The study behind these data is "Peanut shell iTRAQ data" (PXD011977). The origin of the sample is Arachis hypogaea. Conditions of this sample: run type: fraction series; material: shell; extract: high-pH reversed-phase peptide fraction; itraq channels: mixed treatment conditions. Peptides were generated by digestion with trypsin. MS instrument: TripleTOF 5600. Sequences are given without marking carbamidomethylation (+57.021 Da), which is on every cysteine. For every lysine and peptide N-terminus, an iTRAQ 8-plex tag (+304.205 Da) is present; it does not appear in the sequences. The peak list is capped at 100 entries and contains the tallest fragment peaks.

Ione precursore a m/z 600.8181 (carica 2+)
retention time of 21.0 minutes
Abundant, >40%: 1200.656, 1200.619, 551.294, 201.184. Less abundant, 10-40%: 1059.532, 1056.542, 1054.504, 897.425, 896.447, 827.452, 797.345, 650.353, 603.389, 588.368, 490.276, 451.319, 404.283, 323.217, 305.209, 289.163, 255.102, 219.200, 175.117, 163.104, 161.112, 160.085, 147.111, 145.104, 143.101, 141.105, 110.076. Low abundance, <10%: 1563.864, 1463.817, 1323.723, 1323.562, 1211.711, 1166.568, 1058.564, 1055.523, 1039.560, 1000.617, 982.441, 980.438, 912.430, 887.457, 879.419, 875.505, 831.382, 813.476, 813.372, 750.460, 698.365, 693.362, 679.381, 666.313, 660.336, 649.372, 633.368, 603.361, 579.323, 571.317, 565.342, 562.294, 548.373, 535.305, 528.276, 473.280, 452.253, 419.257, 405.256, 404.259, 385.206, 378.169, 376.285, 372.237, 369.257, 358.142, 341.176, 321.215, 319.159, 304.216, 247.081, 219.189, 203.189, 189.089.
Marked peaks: y1 175.117; y2 289.163; y4 551.294; y5 666.313; y6 797.345; b1 404.283; b3 650.353; a1 376.285
Best candidate: VMDYVNR - 0.90
Mods: only the fixed ones
Elemental formula: C45[13C]7H85N14[15N]O15S
Calculated monoisotopic mass: 1199.6275 Da
Mass error: -4.9 ppm
Neutral mass: 1199.622 Da